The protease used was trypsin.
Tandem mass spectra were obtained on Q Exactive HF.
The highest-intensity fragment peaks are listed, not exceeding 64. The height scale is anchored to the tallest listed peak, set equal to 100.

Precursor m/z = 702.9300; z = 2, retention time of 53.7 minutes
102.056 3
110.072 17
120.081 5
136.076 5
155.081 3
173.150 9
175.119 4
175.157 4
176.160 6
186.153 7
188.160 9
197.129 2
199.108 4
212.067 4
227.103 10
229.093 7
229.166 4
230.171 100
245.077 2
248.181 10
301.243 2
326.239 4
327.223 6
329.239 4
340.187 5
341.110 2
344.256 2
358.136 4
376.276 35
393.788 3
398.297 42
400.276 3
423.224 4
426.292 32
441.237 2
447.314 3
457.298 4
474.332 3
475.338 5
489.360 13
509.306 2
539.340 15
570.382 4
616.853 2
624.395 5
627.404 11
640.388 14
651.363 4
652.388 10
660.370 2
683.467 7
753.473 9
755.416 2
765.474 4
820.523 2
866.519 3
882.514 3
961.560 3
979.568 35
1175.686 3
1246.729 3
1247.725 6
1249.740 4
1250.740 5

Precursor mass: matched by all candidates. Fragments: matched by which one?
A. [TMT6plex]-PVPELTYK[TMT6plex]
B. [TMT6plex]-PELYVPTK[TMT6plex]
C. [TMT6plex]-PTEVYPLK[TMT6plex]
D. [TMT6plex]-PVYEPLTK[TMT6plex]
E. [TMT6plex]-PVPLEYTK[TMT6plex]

Final answer: A, [TMT6plex]-PVPELTYK[TMT6plex].

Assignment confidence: 0.99
Ions assigned:
- y1, 376.28
- y2, 539.34
- y3, 640.39
- y4, 753.47
- y5, 882.51
- y6, 979.57
- b1, 327.22
- b2, 426.29
- b4, 652.39
- b5, 765.47
- b6, 866.52
- y6-H2O, 961.56
- a2, 398.30
- a4, 624.40
- int(PEL), 340.19
- int(PELT), 441.24
- immonium E, 102.06
- immonium Y, 136.08
- tag ion, 230.17